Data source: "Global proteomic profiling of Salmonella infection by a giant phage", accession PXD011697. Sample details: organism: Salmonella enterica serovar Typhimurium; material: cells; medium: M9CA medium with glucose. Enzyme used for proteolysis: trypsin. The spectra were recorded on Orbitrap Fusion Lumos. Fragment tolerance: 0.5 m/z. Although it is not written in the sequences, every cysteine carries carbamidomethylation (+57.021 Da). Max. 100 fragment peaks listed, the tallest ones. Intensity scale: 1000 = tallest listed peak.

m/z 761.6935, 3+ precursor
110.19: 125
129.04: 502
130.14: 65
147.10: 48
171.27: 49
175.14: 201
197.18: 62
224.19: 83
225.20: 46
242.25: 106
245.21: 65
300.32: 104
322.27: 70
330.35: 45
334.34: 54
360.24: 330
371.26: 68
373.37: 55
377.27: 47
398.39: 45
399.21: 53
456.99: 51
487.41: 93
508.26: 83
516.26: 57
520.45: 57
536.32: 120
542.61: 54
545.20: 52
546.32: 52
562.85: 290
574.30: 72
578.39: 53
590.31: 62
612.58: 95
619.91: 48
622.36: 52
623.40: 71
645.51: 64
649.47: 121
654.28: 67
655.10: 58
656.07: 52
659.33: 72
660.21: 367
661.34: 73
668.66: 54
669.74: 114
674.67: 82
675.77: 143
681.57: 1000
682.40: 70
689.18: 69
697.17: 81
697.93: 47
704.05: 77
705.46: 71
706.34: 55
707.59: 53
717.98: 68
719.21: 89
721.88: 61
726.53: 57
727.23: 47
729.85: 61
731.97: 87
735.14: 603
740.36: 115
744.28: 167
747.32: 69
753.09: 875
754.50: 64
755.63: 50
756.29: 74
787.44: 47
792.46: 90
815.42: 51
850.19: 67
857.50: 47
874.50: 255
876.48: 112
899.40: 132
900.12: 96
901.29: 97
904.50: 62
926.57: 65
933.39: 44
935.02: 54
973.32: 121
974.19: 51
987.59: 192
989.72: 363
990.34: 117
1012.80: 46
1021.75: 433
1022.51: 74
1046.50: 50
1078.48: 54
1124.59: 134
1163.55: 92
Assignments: {"y17(3+)": 681.57, "y6": 753.09, "y12(2+)": 735.14, "y17(2+)": 1021.75, "y1": 175.14, "y15(2+) or b15(2+)": 899.40, "imm. H": 110.19, "y16(2+)": 973.32, "b2": 242.25, "y4": 487.41, "y13(2+)": 792.46, "y18(3+)": 719.21, "b2-H2O": 224.19, "b3-NH3": 322.27, "y3": 373.37, "b7": 815.42}
Leading candidate: KLPM[Oxidation]VDDLRDESDHENPTR - 99%
Modifications: oxidation on M4
Chemical formula: C93H151N29O36S
Precursor error: -0.5 ppm
Matched intensity: 35%
Cleavages seen: 9 of 18
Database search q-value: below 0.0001
Neutral mass: 2282.059 Da